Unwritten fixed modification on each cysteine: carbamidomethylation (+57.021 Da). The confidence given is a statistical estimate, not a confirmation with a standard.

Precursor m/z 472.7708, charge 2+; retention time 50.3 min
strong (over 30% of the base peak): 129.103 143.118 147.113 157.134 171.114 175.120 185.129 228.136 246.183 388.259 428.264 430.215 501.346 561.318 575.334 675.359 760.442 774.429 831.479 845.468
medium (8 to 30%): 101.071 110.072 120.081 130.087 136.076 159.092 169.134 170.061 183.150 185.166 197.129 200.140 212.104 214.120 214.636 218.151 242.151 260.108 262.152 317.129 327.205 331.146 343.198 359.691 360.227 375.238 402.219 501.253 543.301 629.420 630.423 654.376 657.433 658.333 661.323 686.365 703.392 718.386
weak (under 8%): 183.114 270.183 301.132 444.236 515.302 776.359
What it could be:
1) VAVNWLSR | confident, 99%
Mods: none | Theoretical neutral mass: 943.5240 Da | Cleavages seen: 7 of 7 | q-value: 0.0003 | Protein: A-type potassium channel modulatory protein DPP6 (DPP6, A0A6J2BLG0) | Organism: Zalophus californianus | Precursor neutral mass: 943.527 Da
Interpreted peaks: 143.118 is a2, 159.092 is immonium W, 171.114 is b2, 175.120 is y1, 262.152 is y2, 270.183 is b3, 375.238 is y3, 561.318 is y4, 658.333 is y5-NH3, 675.359 is y5, 774.429 is y6, 845.468 is y7

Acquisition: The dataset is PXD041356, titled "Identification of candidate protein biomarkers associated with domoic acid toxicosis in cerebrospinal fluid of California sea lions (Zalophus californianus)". The sample analysed here came from Zalophus californianus. Experimental condition: material: cerebrospinal fluid; setting: stranded animals in rehabilitation, collected post-mortem. The digestion used trypsin. For these measurements the instrument was Orbitrap Fusion Lumos.